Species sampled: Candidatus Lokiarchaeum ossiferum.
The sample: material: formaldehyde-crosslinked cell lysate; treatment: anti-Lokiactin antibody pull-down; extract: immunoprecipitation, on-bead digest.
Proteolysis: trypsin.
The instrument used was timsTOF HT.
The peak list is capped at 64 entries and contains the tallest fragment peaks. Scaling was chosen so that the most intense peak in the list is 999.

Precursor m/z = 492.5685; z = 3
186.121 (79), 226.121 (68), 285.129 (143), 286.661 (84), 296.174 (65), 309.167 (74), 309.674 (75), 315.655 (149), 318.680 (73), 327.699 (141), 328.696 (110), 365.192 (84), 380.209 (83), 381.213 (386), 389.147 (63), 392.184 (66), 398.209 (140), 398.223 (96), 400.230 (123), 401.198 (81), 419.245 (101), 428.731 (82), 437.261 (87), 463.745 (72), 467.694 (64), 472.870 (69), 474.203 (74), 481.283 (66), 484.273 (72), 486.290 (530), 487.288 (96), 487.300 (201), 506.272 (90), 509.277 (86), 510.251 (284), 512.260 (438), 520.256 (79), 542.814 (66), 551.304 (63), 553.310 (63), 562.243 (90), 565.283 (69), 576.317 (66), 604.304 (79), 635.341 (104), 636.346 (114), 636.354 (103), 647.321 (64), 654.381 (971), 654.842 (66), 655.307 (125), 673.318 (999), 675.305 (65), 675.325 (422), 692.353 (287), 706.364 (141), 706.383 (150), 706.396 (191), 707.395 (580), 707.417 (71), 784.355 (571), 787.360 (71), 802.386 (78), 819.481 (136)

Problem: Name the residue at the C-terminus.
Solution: K, lysine.

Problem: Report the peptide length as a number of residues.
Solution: It has 11 residues.

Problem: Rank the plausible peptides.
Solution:
  FHLNYQYESFK (confidence 99%)

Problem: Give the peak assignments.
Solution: 381.213 (y3); 510.251 (y4); 673.318 (y5); 401.198 (y6^2+); 398.223 (b3); 512.260 (b4); 675.325 (b5); 655.307 (y5-H2O); 784.355 (y6-NH3); 392.184 (y6-H2O^2+); 474.203 (y7-NH3^2+); 380.209 (b3-H2O); 365.192 (internal HLN)

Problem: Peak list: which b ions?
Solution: b3, b4 and b5.

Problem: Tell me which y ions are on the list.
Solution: y3, y4, y5 and y6.